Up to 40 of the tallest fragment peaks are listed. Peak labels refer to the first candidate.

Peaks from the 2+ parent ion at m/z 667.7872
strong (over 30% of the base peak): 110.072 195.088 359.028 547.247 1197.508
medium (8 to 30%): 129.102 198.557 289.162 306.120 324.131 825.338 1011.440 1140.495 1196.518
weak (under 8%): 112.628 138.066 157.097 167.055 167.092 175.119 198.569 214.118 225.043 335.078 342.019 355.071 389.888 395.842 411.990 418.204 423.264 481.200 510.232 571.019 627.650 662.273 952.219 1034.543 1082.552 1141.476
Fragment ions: [(175.119, "y1 +R"), (289.162, "y2 +N"), (418.204, "y3 +E"), (547.247, "y4 +E"), (662.273, "y5 +N(+0.98)"), (825.338, "y6 +Y"), (1011.440, "y8 +SV"), (1197.508, "y10 +GE"), (195.088, "b2 +HG"), (324.131, "b3 +E"), (510.232, "b5 +SV"), (306.120, "b3-18"), (167.092, "a2"), (110.072, "immonium H")]
Top candidate: HGESVYN(+0.98)EENR (near certain)
Calculated mass: 1333.5535 Da; Mass error: +4.8 ppm; Matched intensity: 61%; Bonds covered: 9 of 10; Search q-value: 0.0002; Taxon: Schistosoma mansoni; Measured neutral mass: 1333.560 Da; Residues the ladder does not order: S4-V5

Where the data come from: Sample species: Schistosoma mansoni. Experimental condition: material: esophageal fragment; time: adult, 45 days after mouse infection. Enzyme used for proteolysis: trypsin.